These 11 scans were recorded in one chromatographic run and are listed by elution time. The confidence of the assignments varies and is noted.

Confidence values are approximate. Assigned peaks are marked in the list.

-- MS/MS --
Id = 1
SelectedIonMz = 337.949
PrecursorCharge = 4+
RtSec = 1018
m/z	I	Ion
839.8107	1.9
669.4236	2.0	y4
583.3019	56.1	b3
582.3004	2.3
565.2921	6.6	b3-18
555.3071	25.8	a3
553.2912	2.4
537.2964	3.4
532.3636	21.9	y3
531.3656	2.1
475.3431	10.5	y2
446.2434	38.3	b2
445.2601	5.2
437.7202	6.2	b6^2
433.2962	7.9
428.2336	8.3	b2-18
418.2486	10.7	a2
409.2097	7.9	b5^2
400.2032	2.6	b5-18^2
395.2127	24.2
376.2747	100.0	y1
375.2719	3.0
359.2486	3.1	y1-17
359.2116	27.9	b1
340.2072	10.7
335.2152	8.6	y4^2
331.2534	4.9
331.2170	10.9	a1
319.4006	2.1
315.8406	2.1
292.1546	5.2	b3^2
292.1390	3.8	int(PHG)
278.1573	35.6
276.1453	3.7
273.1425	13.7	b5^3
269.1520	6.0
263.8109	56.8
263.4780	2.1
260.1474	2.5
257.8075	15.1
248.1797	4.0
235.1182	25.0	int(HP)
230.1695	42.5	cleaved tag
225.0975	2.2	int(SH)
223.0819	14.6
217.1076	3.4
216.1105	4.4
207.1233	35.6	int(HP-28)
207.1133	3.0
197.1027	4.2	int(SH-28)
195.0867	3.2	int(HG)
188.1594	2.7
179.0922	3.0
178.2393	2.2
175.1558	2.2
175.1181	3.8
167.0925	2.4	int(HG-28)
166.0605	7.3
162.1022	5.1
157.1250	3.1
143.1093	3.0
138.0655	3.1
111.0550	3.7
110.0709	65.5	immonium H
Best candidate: [TMT6plex]-ESHPHGVK[TMT6plex] 0.99
Cleavages seen: 7 of 7

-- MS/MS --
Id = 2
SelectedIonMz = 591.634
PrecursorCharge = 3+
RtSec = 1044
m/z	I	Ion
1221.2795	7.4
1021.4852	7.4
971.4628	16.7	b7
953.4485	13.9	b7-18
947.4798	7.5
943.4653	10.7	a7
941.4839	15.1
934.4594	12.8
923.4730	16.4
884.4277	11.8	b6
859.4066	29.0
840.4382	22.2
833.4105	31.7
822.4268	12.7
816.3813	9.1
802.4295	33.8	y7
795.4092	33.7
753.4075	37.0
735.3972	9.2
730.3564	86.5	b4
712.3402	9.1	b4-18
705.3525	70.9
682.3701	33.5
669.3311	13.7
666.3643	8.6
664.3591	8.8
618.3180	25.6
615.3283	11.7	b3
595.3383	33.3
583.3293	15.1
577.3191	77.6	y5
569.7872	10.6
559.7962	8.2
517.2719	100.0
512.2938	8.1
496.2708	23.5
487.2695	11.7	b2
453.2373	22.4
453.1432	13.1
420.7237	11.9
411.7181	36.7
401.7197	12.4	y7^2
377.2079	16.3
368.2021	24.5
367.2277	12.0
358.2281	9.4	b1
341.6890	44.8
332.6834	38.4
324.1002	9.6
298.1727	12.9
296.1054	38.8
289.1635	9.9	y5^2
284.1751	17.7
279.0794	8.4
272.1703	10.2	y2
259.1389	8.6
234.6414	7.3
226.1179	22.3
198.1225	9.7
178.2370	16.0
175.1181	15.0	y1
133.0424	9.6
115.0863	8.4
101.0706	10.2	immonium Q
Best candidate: [TMT6plex]-QEQDPGSPQPAHPR 0.99
Cleavages seen: 9 of 13

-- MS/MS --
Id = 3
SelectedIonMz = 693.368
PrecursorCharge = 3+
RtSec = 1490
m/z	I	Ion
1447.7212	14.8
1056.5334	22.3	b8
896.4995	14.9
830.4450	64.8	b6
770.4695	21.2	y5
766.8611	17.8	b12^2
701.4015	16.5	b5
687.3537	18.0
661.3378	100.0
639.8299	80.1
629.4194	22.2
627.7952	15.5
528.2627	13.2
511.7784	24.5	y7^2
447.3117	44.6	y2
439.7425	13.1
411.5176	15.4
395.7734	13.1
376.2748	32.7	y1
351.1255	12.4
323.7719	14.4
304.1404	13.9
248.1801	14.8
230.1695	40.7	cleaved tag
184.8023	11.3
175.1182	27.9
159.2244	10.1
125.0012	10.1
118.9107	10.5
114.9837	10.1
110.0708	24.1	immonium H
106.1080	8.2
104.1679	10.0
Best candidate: [TMT6plex]-EGTLAEPEHDSHVAK[TMT6plex] 0.99
Cleavages seen: 7 of 14

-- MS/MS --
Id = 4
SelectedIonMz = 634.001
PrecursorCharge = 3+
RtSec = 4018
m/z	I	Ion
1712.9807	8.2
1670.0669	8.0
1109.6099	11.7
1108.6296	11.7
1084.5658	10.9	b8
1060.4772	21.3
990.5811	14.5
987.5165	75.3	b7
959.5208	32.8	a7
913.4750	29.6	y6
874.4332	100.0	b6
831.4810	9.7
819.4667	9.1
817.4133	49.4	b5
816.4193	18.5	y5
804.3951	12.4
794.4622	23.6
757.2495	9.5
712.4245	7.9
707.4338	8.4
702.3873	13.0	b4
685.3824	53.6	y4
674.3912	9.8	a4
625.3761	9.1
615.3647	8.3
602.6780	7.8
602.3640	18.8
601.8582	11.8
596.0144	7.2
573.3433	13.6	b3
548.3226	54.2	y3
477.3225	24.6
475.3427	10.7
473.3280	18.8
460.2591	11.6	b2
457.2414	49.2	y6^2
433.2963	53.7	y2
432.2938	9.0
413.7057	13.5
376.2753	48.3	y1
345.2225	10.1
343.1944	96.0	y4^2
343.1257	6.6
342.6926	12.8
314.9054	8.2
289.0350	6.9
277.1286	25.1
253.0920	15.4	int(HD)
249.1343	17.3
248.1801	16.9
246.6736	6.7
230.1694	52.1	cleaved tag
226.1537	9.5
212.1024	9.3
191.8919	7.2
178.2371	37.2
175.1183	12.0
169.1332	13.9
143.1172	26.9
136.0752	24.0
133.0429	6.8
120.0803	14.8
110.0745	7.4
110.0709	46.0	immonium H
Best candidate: [TMT6plex]-ETLEDGLPMHDGK[TMT6plex] 0.99
Cleavages seen: 11 of 12

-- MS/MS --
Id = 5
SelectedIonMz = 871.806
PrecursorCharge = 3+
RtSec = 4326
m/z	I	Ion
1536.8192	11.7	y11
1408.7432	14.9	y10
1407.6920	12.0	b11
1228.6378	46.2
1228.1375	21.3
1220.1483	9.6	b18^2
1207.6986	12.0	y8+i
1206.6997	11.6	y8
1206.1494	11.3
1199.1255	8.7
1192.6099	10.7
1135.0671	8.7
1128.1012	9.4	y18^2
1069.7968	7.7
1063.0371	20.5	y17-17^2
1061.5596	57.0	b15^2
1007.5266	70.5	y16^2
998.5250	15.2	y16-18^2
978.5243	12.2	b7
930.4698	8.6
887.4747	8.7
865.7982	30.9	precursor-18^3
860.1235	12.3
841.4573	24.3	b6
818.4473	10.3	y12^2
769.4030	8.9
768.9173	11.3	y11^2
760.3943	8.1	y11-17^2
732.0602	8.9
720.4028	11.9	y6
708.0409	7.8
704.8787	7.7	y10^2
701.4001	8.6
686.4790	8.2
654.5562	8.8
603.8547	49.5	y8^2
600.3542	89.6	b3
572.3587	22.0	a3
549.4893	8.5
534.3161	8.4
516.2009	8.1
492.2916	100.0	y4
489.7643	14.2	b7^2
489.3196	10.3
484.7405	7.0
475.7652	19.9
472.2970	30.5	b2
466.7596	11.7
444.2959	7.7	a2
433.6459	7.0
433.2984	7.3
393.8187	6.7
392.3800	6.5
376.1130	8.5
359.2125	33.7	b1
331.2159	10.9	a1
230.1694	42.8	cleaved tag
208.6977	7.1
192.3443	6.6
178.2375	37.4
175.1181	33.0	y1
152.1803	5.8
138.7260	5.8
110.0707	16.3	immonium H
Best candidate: [TMT6plex]-ELQPGSHVQSDK[TMT6plex]EIDAFVR 0.99
Cleavages seen: 11 of 18

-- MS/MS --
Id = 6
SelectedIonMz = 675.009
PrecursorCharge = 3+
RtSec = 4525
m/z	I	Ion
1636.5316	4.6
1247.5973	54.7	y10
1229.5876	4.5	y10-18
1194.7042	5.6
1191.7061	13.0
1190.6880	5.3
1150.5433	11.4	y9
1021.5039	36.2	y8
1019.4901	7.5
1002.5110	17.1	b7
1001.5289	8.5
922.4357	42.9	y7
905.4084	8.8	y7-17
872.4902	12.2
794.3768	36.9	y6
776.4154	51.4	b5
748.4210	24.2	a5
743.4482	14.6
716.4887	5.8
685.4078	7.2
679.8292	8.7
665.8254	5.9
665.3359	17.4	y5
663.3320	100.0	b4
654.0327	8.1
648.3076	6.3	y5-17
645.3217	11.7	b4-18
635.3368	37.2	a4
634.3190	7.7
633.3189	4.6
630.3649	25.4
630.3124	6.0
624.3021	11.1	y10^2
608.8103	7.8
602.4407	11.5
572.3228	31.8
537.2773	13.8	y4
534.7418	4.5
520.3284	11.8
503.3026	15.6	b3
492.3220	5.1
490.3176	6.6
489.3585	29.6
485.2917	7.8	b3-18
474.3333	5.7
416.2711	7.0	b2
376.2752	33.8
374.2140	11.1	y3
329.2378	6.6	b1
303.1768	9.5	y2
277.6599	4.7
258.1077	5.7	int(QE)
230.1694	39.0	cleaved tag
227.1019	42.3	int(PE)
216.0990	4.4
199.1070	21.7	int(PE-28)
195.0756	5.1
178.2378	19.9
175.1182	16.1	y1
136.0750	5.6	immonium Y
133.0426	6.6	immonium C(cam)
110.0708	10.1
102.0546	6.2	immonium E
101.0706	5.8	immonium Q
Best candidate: [TMT6plex]-VSSC[Carbamidomethyl]IPEVQEQYAQR 0.99
Cleavages seen: 14 of 14

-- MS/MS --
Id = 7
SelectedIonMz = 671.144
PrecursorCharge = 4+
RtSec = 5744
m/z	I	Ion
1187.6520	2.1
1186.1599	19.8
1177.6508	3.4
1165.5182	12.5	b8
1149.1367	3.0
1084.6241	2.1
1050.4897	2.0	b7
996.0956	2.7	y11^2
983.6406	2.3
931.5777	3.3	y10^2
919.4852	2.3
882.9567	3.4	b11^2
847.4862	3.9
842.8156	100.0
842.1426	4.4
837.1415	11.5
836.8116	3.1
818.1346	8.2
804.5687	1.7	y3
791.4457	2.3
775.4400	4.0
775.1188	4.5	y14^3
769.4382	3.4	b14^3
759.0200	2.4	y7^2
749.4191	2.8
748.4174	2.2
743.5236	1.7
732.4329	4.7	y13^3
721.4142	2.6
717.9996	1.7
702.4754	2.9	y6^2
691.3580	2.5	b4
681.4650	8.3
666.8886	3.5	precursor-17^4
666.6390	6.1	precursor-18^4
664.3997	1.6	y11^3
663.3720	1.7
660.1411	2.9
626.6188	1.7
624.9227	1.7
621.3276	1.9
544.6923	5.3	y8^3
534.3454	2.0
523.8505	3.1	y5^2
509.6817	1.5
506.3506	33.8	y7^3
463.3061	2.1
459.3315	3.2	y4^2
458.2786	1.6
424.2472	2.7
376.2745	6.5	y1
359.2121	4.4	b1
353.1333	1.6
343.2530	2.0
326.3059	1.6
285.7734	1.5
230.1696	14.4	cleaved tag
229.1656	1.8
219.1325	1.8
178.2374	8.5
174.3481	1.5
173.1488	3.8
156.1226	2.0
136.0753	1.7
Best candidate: [TMT6plex]-EQGFETEDIK[TMT6plex]EIAK[TMT6plex]K[TMT6plex] 0.99
Cleavages seen: 11 of 14

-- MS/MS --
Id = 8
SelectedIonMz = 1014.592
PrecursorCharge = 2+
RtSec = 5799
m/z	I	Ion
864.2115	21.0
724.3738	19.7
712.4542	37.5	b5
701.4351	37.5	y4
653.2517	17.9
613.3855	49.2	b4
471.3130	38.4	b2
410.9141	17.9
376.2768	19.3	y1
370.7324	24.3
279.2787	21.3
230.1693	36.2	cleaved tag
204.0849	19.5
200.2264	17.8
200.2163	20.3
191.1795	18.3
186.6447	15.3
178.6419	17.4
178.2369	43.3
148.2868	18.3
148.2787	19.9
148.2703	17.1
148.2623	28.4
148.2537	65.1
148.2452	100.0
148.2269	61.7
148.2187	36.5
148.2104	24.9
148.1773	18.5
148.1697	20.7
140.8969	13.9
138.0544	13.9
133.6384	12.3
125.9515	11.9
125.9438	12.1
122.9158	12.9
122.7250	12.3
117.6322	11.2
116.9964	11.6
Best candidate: [TMT6plex]-LQAAVGTSPTTAPVEK[TMT6plex] 0.90
Cleavages seen: 5 of 15

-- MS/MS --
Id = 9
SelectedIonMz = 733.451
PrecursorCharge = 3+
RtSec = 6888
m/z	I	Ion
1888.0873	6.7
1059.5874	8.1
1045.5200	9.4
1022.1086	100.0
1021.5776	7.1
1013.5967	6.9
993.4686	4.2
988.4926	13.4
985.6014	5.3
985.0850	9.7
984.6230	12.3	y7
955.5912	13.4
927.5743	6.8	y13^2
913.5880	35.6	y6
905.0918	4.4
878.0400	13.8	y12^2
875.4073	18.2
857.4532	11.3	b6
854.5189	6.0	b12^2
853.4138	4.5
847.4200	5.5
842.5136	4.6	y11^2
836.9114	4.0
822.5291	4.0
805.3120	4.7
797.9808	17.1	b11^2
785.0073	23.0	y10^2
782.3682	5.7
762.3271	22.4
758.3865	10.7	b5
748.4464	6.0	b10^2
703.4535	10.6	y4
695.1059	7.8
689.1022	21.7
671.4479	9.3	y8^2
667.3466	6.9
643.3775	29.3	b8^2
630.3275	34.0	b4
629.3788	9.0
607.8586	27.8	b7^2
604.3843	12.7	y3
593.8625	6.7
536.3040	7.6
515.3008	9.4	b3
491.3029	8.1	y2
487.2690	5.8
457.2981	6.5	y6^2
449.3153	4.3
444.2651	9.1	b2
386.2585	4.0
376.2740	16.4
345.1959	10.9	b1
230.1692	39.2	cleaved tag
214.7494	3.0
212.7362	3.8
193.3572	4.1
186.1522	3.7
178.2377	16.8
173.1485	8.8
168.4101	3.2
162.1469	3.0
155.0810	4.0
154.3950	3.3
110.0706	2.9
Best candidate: [TMT6plex]-DVADQVK[TMT6plex]APLVLK[TMT6plex]D 0.99
Cleavages seen: 11 of 13

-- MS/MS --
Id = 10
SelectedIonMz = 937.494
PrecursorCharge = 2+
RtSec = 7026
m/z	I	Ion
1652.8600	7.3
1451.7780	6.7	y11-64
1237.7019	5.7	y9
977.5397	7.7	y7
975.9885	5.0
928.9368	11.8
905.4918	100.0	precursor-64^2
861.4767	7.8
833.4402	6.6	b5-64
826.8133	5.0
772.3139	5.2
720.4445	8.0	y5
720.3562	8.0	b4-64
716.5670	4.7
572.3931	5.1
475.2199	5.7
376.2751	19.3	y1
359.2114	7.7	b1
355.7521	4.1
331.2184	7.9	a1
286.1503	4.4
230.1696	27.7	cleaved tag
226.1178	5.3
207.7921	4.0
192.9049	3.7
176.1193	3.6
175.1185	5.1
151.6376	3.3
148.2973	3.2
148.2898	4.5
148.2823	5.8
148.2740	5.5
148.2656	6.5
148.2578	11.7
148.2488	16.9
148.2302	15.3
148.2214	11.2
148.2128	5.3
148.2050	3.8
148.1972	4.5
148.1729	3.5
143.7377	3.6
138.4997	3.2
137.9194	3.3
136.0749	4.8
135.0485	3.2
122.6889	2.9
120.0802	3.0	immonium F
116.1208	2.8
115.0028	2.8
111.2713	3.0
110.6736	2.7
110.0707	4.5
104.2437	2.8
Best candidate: [TMT6plex]-EMM[Oxidation]FLEQSGSLK[TMT6plex] 0.60; else [TMT6plex]-EM[Oxidation]MFLEQSGSLK[TMT6plex] 0.30
The doubt is over which residue is modified.

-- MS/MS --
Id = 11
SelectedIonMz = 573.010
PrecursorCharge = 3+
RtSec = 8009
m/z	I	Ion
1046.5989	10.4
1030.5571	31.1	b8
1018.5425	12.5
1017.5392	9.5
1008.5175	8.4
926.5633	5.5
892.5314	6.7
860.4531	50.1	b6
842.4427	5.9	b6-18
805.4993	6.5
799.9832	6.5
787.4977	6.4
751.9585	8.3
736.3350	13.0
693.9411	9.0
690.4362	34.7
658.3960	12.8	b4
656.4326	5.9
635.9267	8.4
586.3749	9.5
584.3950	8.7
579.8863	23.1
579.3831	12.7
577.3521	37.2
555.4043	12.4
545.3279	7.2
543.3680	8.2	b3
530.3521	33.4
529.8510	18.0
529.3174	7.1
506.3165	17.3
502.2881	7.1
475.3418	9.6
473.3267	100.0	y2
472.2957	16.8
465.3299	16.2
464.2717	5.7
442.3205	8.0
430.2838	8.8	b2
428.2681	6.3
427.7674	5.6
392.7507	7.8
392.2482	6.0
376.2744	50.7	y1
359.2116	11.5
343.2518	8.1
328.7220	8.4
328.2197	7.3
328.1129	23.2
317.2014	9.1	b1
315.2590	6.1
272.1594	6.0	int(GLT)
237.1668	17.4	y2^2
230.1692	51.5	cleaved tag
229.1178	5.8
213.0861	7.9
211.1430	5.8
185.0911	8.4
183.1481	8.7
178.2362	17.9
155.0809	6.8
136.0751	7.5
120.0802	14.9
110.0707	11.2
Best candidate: [TMT6plex]-SLLDSDLGLTPK[TMT6plex] 0.99
Cleavages seen: 8 of 11

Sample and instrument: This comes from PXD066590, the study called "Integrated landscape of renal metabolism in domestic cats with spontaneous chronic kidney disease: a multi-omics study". Sample source (organism): Felis catus. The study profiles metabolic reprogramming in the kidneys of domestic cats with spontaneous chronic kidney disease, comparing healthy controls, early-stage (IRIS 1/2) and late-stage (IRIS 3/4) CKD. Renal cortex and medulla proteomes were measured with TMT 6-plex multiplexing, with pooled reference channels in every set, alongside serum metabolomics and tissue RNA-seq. Proteins were digested with trypsin. Instrument of acquisition: Orbitrap Fusion Lumos.